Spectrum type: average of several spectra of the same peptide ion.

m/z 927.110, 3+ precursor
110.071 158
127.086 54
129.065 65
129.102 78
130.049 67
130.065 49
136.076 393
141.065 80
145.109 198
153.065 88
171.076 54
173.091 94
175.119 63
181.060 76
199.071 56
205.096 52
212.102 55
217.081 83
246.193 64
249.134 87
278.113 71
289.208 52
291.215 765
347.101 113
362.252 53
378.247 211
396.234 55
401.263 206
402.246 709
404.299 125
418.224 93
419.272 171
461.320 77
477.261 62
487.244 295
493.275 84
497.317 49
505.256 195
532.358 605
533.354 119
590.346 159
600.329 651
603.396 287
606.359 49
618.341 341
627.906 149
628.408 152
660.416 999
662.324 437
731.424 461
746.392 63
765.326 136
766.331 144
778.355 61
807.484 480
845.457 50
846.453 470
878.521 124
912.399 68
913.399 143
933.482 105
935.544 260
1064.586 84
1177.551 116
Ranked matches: {"(+144.10)-LC(+57.02)SLLDSEDYNTC(+57.02)EGAFGALQK(+144.10)": 0.99}
Mods: an iTRAQ 4-plex tag on the N-terminus, carbamidomethylation on C2, carbamidomethylation on C13 and an iTRAQ 4-plex tag on K22 | Elemental formula: C113[13C]6H187N29[15N]2O41S2 | Monoisotopic mass: 2778.3084 Da | Cleavages seen: 16 of 21 | Stretches of unproven order: L1-C2, E8-D9, Y10-C13
Ions assigned: 660.416: y5 | 291.215: y1 | 402.246: y2-NH3 | 600.329: b4-H2O | 532.358: y3 | 807.484: y6 | 846.453: b6 | 731.424: b5 | 136.076: imm(Y) | 618.341: b4 | 487.244: b3-H2O | 603.396: y4 | 935.544: y8 | 401.263: y2-H2O | 145.109: intact tag | 505.256: b3 | 419.272: y2 | 590.346: a4 | 878.521: y7 | 533.354: y3 M+1 | 1177.551: b9 | 347.101: internal-C(+57.02)EG | 933.482: b7 | 418.224: b2 | 1064.586: y9 | 217.081: internal-SE | 278.113: internal-YN | 129.065: internal-GA | 477.261: a3 | 199.071: internal-SE-H2O | 205.096: internal-FG

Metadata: Organism of origin: Plasmodium falciparum. Fragmentation was carried out by HCD.